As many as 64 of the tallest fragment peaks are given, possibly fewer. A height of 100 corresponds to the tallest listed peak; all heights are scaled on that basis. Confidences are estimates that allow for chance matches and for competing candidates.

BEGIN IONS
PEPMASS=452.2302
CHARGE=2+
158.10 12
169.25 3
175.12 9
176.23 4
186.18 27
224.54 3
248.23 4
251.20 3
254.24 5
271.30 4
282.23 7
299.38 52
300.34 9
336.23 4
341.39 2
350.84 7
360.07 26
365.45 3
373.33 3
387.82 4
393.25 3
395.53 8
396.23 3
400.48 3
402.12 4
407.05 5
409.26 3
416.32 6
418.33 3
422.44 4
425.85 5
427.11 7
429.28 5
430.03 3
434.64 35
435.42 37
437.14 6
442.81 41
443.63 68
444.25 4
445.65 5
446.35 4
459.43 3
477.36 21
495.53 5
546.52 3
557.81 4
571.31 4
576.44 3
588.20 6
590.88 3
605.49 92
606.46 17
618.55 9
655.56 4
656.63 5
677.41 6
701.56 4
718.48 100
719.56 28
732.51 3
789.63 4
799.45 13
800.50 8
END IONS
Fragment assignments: 248.23 (y2) | 477.36 (y4) | 605.49 (y5) | 718.48 (y6) | 360.07 (y6++) | 789.63 (y7) | 395.53 (y7++) | 186.18 (b2) | 299.38 (b3) | 169.25 (b2-NH3) | 282.23 (b3-NH3) | 409.26 (b4-H2O) | 158.10 (a2) | 271.30 (a3) | 443.63 (precursor-H2O++) | 606.46 (y5 isotope) | 719.56 (y6 isotope)
Peptide call: NAIQDNTK (95%)
PTMs: none
Monoisotopic mass: 902.4458 Da
Precursor error: +0.1 ppm
Share of listed intensity explained: 60%
Backbone bonds with an ion: 5 of 7
Measured neutral mass: 902.446 Da
Order taken from the database: D5-N6, T7-K8

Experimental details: Species in the dataset: Bathymodiolus thermophilus and Bathymodiolus azoricus. The proteins were cleaved with trypsin. Fragment m/z values are accurate only to about 0.5.